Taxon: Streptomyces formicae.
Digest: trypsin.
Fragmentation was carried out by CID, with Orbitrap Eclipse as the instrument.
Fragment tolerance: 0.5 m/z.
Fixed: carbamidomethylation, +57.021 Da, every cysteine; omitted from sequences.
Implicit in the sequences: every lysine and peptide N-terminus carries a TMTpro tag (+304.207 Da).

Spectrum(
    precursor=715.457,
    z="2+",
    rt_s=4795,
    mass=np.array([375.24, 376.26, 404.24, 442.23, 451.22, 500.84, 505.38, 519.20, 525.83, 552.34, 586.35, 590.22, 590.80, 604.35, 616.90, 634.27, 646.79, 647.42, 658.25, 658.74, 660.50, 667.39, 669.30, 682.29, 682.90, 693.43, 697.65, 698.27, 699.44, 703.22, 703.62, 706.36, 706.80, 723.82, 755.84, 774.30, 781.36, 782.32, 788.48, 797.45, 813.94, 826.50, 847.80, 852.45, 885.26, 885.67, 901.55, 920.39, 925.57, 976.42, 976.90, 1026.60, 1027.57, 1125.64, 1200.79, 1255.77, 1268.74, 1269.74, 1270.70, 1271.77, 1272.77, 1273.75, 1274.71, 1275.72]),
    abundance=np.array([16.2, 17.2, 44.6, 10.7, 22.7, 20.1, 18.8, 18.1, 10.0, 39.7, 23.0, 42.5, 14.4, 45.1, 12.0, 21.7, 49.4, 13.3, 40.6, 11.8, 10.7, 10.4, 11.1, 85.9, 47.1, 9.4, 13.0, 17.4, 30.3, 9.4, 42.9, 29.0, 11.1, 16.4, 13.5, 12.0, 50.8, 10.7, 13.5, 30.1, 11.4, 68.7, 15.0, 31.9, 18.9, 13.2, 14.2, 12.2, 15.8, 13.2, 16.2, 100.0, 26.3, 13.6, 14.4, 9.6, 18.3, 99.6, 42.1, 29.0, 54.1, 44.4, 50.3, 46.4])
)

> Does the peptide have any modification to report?
None.

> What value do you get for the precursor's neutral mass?
A neutral mass of 1428.899 Da follows from (m/z − 1.00728) × 2.

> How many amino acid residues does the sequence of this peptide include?
It contains 11 residues.

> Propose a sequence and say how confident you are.
VTVPSLVVVGR
Match confidence: 0.99

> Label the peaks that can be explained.
mz,ion
376.26,a1
404.24,b1
505.38,b2
586.35,b3-H2O
604.35,b3
706.36,precursor-H2O++
788.48,b5
826.50,y8
901.55,b6
925.57,y9
1026.60,y10
1027.57,y10 iso1
1255.77,b10